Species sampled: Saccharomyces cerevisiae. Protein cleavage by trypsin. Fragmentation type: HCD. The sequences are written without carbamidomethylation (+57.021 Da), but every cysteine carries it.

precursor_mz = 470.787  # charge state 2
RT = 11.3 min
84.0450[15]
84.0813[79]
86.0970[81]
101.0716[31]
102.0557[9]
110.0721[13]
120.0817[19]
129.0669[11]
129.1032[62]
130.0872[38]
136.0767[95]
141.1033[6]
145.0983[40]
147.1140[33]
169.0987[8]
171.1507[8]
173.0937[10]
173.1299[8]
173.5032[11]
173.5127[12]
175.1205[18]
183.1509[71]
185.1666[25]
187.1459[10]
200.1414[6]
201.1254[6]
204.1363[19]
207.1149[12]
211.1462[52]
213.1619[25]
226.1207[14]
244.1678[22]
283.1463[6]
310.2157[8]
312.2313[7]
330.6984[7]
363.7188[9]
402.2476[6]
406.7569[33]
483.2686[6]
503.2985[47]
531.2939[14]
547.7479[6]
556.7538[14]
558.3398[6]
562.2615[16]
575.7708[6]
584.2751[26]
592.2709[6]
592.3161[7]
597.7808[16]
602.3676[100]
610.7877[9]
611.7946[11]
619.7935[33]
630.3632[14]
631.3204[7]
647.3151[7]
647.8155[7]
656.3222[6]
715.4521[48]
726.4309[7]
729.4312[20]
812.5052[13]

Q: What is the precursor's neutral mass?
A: Neutral mass: 939.559 Da; formula: (m/z − 1.00728) × 2.

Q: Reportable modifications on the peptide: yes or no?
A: No modification to report.

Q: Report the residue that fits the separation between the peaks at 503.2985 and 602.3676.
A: They sit 99.0691 apart, and that matches valine (V) (residue mass 99.0684).

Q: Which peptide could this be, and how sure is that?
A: GAPLVTQVR [secure, 99%]

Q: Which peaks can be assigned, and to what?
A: 175.12 is y1 +R; 402.25 is y3 +QV; 503.30 is y4 +T; 602.37 is y5 +V; 715.45 is y6 +L; 812.51 is y7 +P; 406.76 is y7++; 129.07 is b2 +GA; 226.12 is b3 +P; 101.07 is a2; 310.22 is internal PLV; 84.05 is immonium Q-NH3; 86.10 is immonium L/I